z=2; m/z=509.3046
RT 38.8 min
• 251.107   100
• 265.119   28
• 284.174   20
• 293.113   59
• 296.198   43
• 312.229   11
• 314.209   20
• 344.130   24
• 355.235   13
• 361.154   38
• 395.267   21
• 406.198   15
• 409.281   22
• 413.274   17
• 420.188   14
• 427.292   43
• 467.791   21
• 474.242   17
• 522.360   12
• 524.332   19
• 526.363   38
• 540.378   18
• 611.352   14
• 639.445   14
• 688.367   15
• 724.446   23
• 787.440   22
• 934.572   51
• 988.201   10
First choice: VLVTLLQTM [very high]
Modifications: none
Precursor error: +0.6 ppm
Matched intensity: 54%
Backbone bonds with an ion: 5 of 8
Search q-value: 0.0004
Species: Myxococcus xanthus
Neutral mass: 1016.595 Da
Cleavage: one end was not made by the enzyme
Matched peaks: 251.11: y2, 312.23: b3, 413.27: b4, 526.36: b5, 639.45: b6, 361.15: y3-H2O, 474.24: y4-H2O, 688.37: y6-H2O, 787.44: y7-H2O, 395.27: b4-H2O, 296.20: int LVT-H2O, 314.21: int LVT, 355.24: int LLQ, 427.29: int LVTL

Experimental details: The sample was sourced from Myxococcus xanthus DK 1622. Experimental condition: strain: DK1622 background; material: cells. The digestion used trypsin. Precursors were fragmented using HCD; instrument: Orbitrap Exploris 480.